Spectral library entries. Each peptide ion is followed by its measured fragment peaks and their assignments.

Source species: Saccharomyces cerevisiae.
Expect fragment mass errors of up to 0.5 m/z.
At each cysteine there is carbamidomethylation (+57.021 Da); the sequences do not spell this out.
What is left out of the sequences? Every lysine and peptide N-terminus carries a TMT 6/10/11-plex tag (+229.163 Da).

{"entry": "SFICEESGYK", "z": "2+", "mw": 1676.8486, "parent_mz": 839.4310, "peaks": [[1101.5, 100, "y7"], [683.4, 82, "y4"], [830.6, 82, "parent-H2O++"], [1520.7, 81], [812.5, 73, "y5"], [1523.7, 65], [577.3, 60, "b3"], [464.2, 53, "b2"], [1522.6, 53], [995.4, 52, "b6"], [794.3, 48], [866.4, 48, "b5"], [806.5, 43], [1448.7, 42], [1214.5, 42, "y8"], [596.3, 41, "y3"], [807.3, 41], [821.1, 39], [737.4, 37, "b4"], [1302.6, 37, "b9"], [376.2, 35, "y1"], [818.1, 35], [317.3, 32, "b1"], [1361.7, 29, "y9"], [941.7, 27, "y6"], [822.0, 23], [848.5, 23, "b5-H2O"], [811.4, 22], [1082.4, 22, "b7"], [819.9, 20], [824.3, 20], [817.0, 19], [436.2, 18, "a2"], [1521.7, 18], [802.5, 18], [789.3, 17], [539.3, 16, "y2"], [814.7, 15], [815.9, 15], [823.1, 15]]}
Assignment confidence: 99%